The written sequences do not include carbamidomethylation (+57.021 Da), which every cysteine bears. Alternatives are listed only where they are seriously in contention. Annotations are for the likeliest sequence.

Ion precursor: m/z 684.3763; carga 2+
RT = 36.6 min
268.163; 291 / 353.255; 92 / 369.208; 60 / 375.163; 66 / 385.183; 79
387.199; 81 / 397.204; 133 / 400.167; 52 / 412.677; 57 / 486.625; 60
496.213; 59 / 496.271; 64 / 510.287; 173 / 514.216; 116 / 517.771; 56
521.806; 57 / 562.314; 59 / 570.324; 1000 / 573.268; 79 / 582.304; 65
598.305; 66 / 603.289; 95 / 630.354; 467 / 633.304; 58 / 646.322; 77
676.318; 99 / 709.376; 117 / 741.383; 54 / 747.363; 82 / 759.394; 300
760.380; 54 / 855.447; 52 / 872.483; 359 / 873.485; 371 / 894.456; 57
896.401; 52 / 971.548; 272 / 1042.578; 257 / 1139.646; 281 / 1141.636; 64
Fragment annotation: 630.35: y6; 759.39: y7 +E; 872.48: y8 +I; 971.55: y9 +V; 1042.58: y10 +A; 521.81: y10²⁺; 1139.65: y11 +P; 570.32: y11²⁺; 397.20: b4; 496.27: b5 +V; 741.38: y7-H2O; 855.45: y8-NH3; 268.16: internal PAV; 385.18: internal AQNA; 510.29: internal PAVIE; 873.49: y8 13C
First choice: VEPAVIEAQNAVK
Match confidence: very high
Elemental formula: C60H102N16O20
Calculated monoisotopic mass: 1366.7456 Da
Share of listed intensity explained: 71%
Bond coverage: 6 of 12
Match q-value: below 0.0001
From protein: Cytoplasmic dynein 1 heavy chain 1 (DYNC1H1, Q14204)
Protein positions: 3285-3297
Observed mass: 1366.738 Da
Residues whose order the peaks leave open: V1-E2, A8-K13

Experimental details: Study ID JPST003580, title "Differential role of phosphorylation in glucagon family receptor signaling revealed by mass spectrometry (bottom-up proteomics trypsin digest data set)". Taxon: Homo sapiens. The protein sample was treated with trypsin for digestion.